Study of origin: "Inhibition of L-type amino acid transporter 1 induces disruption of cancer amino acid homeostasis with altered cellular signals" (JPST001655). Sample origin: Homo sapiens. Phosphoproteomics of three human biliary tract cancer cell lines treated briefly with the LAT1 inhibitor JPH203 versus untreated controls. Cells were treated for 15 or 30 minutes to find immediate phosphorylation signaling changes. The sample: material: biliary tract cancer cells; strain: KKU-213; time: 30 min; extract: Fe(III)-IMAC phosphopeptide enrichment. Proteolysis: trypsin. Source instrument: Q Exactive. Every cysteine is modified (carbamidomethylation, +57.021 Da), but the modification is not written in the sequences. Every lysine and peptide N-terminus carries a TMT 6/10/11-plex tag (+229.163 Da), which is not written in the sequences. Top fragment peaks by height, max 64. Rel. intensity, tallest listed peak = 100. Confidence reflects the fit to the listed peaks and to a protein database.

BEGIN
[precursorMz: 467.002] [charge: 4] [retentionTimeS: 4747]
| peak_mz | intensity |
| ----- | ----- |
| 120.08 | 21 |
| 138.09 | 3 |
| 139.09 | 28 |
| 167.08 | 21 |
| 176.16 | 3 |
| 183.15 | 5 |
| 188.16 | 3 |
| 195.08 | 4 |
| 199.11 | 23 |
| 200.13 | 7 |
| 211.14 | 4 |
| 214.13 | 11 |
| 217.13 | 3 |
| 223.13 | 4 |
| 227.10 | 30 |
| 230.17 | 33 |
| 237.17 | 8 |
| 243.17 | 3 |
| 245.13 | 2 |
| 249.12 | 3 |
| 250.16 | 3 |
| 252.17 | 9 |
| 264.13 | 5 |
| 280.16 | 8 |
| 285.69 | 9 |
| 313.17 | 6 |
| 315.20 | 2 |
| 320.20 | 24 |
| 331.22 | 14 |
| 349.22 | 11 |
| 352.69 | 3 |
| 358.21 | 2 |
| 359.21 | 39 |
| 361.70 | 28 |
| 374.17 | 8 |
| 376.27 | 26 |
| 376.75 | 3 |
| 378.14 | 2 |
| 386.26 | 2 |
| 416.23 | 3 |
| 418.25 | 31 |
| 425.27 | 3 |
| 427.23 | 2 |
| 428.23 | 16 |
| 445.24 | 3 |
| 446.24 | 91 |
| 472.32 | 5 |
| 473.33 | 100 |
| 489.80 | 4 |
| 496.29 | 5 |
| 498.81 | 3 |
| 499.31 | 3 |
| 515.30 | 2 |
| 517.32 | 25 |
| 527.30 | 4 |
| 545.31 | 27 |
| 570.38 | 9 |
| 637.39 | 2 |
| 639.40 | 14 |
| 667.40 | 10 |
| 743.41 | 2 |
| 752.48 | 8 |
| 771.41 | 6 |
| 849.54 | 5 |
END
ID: ESVPEFPLS(ph)PPK
Confidence: very high, 99%
Alternative assignments: none
Modified residues: phosphorylation on S9
Molecular formula: C78[13C]8H136N15[15N]2O26P
Calculated monoisotopic mass: 1863.9789 Da
Intensity explained: 75%
Source protein: Stathmin (STMN1, P16949)
Taxon: Homo sapiens
Fragment ions: y2+ at 473.33, b2+ at 446.24, b1+ at 359.21, intact tag at 230.17, a2+ at 418.25, int. PE at 227.10, b3+ at 545.31, y1+ at 376.27, a3+ at 517.32, y4-H3PO4++ at 320.20, int. PE-CO at 199.11, imm(F) at 120.08, b2-H2O+ at 428.23, a1+ at 331.22, y4-H3PO4+ at 639.40, y3++ at 285.69, y3+ at 570.38, int. PEF at 374.17, y5-H3PO4+ at 752.48, y2++ at 237.17, b5+ at 771.41, int. PL-CO at 183.15, y6-H3PO4+ at 849.54, b3-H2O+ at 527.30, int. PL at 211.14, y5-H3PO4++ at 376.75, int. FP-CO at 217.13, y7-H3PO4++ isotope at 499.31, y7-H3PO4++ at 498.81, y6-H3PO4++ at 425.27, int. FPL at 358.21, a5+ at 743.41, int. PLS(ph) at 378.14, int. FP at 245.13